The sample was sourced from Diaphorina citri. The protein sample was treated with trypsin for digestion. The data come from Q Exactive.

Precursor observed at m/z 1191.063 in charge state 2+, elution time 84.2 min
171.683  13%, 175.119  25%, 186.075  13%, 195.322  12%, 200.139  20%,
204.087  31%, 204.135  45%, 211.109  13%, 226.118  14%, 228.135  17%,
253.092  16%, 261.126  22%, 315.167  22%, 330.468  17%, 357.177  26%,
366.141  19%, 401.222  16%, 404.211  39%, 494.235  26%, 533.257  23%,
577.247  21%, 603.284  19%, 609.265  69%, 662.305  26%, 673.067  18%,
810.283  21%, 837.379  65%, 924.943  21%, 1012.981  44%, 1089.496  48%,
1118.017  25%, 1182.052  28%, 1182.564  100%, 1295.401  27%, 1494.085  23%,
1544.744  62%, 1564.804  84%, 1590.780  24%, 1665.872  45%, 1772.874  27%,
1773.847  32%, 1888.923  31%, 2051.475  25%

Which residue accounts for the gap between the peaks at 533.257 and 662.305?
The gap is 129.048, which matches glutamate (E), residue mass 129.043.

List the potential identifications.
1. NLEHDIDNIREQLEEEAEGK 0.99

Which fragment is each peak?
200.139 a(2), 204.135 y(2), 211.109 b(2)-NH3, 228.135 b(2), 253.092 int HD, 315.167 y(3)-H2O, 357.177 b(3), 404.211 y(4), 494.235 b(4), 533.257 y(5), 609.265 b(5), 662.305 y(6), 837.379 b(7), 924.943 b(15)++, 1012.981 y(17)++, 1089.496 b(18)++, 1118.017 b(19)++, 1182.052 parent-H2O++, 1182.564 parent-NH3++, 1544.744 y(13), 1590.780 b(13), 1772.874 y(15)

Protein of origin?
Myosin heavy chain, muscle-like (LOC103520899, A0A3Q0JGS7), residues 295 to 314.